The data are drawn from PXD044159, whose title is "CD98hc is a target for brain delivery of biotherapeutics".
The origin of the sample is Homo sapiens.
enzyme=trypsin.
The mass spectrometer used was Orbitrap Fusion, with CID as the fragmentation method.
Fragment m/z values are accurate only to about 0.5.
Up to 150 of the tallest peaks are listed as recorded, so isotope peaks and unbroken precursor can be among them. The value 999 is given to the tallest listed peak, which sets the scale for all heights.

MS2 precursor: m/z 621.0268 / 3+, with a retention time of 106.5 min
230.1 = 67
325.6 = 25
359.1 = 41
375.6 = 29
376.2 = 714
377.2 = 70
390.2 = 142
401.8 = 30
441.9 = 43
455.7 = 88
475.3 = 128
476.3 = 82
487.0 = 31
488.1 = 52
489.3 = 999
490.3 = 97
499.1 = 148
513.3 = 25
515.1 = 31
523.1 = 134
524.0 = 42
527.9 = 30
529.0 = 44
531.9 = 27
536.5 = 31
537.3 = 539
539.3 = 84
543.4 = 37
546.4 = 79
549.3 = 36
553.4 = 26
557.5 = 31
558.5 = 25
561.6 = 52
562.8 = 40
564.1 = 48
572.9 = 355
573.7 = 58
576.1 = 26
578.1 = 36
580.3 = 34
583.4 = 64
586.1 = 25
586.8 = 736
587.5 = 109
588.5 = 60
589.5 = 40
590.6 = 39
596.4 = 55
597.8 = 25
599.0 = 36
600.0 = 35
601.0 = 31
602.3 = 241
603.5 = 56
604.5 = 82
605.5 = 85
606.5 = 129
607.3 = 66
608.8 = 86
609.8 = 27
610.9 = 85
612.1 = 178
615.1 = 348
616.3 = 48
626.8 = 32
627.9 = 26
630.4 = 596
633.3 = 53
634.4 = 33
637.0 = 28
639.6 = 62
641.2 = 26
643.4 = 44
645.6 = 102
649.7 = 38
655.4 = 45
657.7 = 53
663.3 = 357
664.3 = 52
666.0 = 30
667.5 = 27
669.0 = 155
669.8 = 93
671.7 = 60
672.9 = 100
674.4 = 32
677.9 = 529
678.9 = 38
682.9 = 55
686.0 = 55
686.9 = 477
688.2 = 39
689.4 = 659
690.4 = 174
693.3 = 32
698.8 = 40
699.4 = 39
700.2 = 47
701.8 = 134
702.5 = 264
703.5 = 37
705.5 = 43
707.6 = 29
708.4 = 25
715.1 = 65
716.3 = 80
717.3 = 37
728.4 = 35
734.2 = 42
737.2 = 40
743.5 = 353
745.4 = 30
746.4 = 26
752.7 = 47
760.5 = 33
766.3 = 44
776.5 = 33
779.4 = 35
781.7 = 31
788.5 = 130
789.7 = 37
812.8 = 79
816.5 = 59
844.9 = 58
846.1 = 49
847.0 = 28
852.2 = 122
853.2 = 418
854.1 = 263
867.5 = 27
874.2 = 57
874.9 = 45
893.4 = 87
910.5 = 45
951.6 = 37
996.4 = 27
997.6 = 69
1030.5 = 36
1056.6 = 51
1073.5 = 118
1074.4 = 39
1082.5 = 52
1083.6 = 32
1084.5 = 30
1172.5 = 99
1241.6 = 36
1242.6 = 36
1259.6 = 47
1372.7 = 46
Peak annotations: y1 376.2, y2 489.3, y3 602.3, y4 689.4, y5 788.5, y6 951.6, y7 1082.5, y8²⁺ 606.5, b4 779.4, b4²⁺ 390.2, b5 910.5, b5²⁺ 455.7, b6 1073.5, b6²⁺ 537.3, b7 1172.5, b7²⁺ 586.8, b8 1259.6, b8²⁺ 630.4, b9 1372.7, b9²⁺ 686.9, b10²⁺ 743.5, b3-NH3 633.3, b5-NH3 893.4, b9-H2O²⁺ 677.9, parent-H2O³⁺ 615.1, y1 13C 377.2, y2 13C 490.3, y3 13C 603.5, y4 13C 690.4, b6 13C 1074.4, y7 13C 1083.6
Proposed sequence: [+229.1629]-TRYEMYVSILK[+229.1629] - 0.99
Precursor mass error: +0.0 ppm
From protein: PH and SEC7 domain-containing protein 3 (PSD3, Q9NYI0)
Residues: 979-989
Observed mass: 1860.059 Da